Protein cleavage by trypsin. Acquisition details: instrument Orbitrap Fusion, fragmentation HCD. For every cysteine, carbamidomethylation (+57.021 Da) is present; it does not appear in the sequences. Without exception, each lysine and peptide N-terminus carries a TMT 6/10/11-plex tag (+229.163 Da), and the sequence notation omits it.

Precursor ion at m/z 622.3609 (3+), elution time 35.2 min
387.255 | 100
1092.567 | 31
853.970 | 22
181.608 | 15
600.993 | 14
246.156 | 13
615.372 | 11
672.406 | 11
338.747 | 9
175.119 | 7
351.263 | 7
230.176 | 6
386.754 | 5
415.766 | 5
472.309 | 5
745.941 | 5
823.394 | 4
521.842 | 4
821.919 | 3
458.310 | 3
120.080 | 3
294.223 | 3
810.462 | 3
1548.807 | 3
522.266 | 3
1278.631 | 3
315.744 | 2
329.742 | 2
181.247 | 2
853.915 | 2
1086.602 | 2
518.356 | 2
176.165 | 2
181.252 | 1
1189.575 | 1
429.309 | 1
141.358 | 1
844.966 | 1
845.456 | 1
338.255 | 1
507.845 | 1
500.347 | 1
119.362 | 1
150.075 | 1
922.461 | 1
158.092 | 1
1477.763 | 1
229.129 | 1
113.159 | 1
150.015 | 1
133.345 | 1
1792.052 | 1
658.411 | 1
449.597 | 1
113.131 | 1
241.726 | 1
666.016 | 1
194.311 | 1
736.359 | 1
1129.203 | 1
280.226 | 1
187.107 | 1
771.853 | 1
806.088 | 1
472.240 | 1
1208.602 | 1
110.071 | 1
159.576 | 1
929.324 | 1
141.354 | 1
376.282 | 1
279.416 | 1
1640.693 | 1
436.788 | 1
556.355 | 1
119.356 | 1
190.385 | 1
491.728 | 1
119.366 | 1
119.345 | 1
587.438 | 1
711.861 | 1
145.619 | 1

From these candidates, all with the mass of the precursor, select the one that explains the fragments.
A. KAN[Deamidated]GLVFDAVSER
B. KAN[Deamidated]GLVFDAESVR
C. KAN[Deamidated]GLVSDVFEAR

Answer C: KAN[Deamidated]GLVSDVFEAR. The number of matched b and y ions is 12 for A, 12 for B and 18 for C.

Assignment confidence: 99%
Annotated peaks:
b3++	387.255
y10	1092.567
y2	246.156
b9++	672.406
y1	175.119
b4++	415.766
b5++	472.309
b10++	745.941
y7	823.394
b6++	521.842
imm F	120.080
b1++	294.223
b11++	810.462
y4	522.266
y12	1278.631
b2++	329.742
y11-H2O	1189.575
y8	922.461
y1-NH3	158.092
y2-NH3	229.129
y6	736.359
b7-H2O++	556.355
b1	587.438